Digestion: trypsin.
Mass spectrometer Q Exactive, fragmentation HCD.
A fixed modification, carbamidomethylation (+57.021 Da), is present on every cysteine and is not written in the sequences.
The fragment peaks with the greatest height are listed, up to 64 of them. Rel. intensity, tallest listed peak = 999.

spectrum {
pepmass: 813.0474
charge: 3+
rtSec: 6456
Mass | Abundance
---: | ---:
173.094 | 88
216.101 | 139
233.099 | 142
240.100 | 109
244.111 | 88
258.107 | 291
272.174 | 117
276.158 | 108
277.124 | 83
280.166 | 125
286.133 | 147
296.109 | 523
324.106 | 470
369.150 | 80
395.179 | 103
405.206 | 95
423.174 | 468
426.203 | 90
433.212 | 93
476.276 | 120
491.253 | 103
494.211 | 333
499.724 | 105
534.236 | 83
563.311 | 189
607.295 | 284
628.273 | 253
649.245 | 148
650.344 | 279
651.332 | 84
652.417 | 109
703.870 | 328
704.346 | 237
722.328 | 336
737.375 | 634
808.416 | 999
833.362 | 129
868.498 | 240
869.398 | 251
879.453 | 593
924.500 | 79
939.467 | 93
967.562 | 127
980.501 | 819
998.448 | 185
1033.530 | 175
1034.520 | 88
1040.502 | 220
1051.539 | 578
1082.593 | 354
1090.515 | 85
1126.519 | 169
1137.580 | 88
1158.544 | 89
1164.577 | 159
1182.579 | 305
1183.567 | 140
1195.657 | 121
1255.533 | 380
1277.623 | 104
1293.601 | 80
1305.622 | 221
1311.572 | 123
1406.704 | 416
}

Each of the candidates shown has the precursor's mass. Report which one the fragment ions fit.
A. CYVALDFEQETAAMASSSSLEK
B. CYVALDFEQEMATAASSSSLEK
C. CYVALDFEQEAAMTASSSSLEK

B: CYVALDFEQEMATAASSSSLEK. Matched b and y ion counts: 15 for A, 18 for B and 16 for C.

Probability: 99%
Annotation: 276.158 is y2 | 476.276 is y4 | 563.311 is y5 | 650.344 is y6 | 737.375 is y7 | 808.416 is y8 | 879.453 is y9 | 980.501 is y10 | 1051.539 is y11 | 1182.579 is y12 | 324.106 is b2 | 423.174 is b3 | 494.211 is b4 | 607.295 is b5 | 722.328 is b6 | 869.398 is b7 | 998.448 is b8 | 1255.533 is b10 | 1033.530 is y11-H2O | 1034.520 is y11-NH3 | 1164.577 is y12-H2O | 1293.601 is y13-H2O | 296.109 is a2 | 395.179 is a3 | 173.094 is int. AT | 277.124 is int. FE